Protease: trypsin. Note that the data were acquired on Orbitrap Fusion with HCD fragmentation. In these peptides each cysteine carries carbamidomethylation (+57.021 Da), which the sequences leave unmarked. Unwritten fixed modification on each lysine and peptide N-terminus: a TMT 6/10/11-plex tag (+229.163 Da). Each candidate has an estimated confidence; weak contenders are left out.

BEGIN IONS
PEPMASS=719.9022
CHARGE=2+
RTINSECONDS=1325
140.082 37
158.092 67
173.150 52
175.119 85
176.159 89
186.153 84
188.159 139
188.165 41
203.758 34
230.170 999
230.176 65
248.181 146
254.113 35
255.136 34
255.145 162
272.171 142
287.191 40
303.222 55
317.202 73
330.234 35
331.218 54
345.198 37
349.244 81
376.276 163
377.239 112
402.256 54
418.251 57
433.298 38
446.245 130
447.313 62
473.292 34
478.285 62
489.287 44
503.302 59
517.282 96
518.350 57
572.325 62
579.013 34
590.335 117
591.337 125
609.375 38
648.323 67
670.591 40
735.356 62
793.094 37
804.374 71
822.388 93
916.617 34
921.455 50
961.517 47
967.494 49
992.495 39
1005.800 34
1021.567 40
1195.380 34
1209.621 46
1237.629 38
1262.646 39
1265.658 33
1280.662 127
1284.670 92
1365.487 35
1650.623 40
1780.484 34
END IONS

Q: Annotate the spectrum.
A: 376.276: y1 +K, 447.313: y2 +A, 518.350: y3 +A, 317.202: b1 +S, 446.245: b2 +E, 517.282: b3 +A, 648.323: b4 +M, 735.356: b5 +S, 822.388: b6 +S, 921.455: b7 +V, 992.495: b8 +A, 804.374: b6-H2O, 418.251: a2, 489.287: a3, 230.170: intact tag

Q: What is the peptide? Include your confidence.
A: SEAMSSVAAK 0.99